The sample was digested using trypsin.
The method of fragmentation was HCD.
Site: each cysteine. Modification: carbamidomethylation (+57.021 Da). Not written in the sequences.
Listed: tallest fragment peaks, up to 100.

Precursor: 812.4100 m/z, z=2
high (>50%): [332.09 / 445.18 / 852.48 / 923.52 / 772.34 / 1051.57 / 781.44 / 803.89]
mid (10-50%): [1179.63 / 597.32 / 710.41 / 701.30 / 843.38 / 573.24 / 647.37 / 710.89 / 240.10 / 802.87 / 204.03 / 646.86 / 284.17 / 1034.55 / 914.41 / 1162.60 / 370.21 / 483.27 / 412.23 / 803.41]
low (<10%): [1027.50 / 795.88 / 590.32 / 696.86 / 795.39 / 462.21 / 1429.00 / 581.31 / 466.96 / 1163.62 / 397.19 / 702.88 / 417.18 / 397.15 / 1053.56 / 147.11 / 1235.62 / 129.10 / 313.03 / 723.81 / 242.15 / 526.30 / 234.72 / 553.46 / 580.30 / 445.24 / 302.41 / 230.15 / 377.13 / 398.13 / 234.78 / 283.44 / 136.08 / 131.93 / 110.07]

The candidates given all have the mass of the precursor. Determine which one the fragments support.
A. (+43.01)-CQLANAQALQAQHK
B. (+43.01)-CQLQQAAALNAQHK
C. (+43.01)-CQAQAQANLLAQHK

B fits best. Matched b and y ions by option: 11 for A, 20 for B and 6 for C.

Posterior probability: 99%
Peak assignments: 110.07 = H immonium, 129.10 = y1-H2O, 147.11 = y1, 242.15 = int QL, 284.17 = y2, 370.21 = int QLQ, 412.23 = y3, 483.27 = y4, 526.30 = y10 2+, 573.24 = b4, 580.30 = y5-NH3, 590.32 = y11 2+, 597.32 = y5, 646.86 = y12 2+, 647.37 = y12 2+ M+1, 710.41 = y6, 710.89 = y13 2+, 772.34 = b6, 781.44 = y7, 803.41 = p-H2O 2+, 803.89 = p-NH3 2+, 843.38 = b7, 852.48 = y8, 914.41 = b8, 923.52 = y9, 1027.50 = b9, 1034.55 = y10-NH3, 1051.57 = y10, 1162.60 = y11-NH3, 1179.63 = y11